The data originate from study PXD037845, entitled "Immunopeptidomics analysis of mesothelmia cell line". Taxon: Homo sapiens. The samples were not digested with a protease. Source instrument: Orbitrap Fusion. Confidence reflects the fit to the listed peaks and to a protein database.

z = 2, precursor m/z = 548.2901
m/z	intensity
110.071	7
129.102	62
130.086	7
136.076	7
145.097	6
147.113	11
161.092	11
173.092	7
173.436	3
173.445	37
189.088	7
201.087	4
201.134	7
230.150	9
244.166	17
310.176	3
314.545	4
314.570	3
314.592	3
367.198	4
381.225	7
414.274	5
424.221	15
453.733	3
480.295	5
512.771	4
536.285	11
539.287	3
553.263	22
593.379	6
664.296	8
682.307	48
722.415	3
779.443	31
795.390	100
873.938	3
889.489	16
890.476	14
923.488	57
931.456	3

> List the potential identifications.
ATKIEEGGYK
Match confidence: 99%

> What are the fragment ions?
y1-18 = 129.102, y1-17 = 130.086, imm Y = 136.076, a2 = 145.097, y1 = 147.113, b2 = 173.092, int. TK = 230.150, y2 = 310.176, y3 = 367.198, b4 = 414.274, y4 = 424.221, y8-17^2 = 453.733, y9^2 = 512.771, prec-18^2 = 539.287, y5 = 553.263, y6-18 = 664.296, y6 = 682.307, y7 = 795.390, y8 = 923.488, b9-18 = 931.456

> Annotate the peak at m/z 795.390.
mz=795.390; ion=y7; description=the last 7 residues (IEEGGYK), charge 1+

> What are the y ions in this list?
y1, y2, y3, y4, y5, y6, y7, y8 and y9.

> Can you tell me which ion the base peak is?
m/z 795.390 is identified as y7, representing the last 7 residues (IEEGGYK), charge 1+.

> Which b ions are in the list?
b2 and b4.